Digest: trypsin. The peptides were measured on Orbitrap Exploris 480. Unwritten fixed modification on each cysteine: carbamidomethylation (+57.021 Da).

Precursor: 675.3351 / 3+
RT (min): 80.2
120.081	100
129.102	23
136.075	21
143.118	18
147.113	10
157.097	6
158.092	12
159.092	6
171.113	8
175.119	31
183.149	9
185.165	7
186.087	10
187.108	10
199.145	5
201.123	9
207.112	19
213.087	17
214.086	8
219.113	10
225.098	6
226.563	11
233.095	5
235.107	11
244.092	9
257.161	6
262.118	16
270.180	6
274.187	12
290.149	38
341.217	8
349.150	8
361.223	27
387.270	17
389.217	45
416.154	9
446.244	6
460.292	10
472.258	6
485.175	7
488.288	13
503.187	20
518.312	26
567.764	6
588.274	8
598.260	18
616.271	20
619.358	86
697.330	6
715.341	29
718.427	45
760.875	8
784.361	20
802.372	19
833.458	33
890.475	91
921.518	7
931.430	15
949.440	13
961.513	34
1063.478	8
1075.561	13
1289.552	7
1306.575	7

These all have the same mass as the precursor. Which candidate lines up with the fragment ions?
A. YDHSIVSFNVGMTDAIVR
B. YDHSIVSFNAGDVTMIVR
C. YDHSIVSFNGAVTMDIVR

YDHSIVSFNAGDVTMIVR, labeled B. b and y ions matched in the spectrum: 12 for A, 19 for B and 13 for C.

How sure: 99%
Interpreted peaks: 120.081 = imm. F, 890.475 = y8, 619.358 = y5, 718.427 = y6, 961.513 = y9, 833.458 = y7, 175.119 = y1, 715.341 = b6, 518.312 = y4, 136.075 = imm. Y, 784.361 = b7-H2O, 503.187 = b4, 616.271 = b5, 802.372 = b7, 207.112 = int. SF-CO, 598.260 = b5-H2O, 387.270 = y3, 262.118 = int. FN, 931.430 = b8-H2O, 949.440 = b8, 1075.561 = y10, 158.092 = y1-NH3, 274.187 = y2, 235.107 = int. SF, 186.087 = int. NA, 187.108 = int. VS, 416.154 = b3, 201.123 = int. SI, 244.092 = int. AGD, 349.150 = int. SFN, 588.274 = a5, 1063.478 = b9, 485.175 = b4-H2O, 1306.575 = b12, 1289.552 = b12-NH3, 257.161 = y2-NH3, 567.764 = b10(2+), 697.330 = b6-H2O, 472.258 = y9-H2O(2+), 225.098 = int. HS, 233.095 = int. TM